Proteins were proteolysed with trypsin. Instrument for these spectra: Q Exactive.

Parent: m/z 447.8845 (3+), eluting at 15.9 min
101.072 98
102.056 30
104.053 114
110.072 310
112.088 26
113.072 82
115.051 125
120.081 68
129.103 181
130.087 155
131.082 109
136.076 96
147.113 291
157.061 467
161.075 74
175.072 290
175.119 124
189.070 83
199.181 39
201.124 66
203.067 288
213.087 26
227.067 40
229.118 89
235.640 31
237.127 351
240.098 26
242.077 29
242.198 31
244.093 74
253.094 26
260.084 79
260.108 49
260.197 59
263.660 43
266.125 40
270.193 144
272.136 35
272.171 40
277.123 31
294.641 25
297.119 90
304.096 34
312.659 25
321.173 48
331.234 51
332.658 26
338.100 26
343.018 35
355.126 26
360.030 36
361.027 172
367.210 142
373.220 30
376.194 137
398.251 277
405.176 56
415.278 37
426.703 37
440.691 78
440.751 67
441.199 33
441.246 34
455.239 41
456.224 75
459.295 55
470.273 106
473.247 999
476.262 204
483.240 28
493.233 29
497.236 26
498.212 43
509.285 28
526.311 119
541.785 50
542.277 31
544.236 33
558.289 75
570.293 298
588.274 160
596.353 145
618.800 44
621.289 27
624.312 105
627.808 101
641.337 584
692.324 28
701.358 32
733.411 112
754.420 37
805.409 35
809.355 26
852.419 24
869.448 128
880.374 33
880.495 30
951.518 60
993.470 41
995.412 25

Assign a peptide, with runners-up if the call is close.
SDGMAFHHQAIK (confidence 0.99)

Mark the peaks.
147.113 [y_1] | 260.197 [y_2] | 331.234 [y_3] | 459.295 [y_4] | 596.353 [y_5] | 733.411 [y_6] | 367.210 [y_6++] | 951.518 [y_8] | 476.262 [y_8++] | 541.785 [y_9++] | 570.293 [y_10++] | 627.808 [y_11++] | 203.067 [b_2] | 129.103 [y_1-H2O] | 130.087 [y_1-NH3] | 618.800 [y_11-H2O++] | 242.077 [b_3-H2O] | 175.072 [a_2] | 260.108 [internal-GMA] | 304.096 [internal-DGM] | 493.233 [internal-AFHH] | 101.072 [Q immonium] | 104.053 [M immonium] | 110.072 [H immonium] | 120.081 [F immonium]
Further peaks fit a co-eluting peptide: RIQQDLDPSNR (3+, m/z 447.90): 175.119 [y_1] | 270.193 [b_2] | 376.194 [y_3] | 398.251 [b_3] | 473.247 [y_4] | 526.311 [b_4] | 588.274 [y_5] | 641.337 [b_5] | 701.358 [y_6] | 754.420 [b_6] | 869.448 [b_7]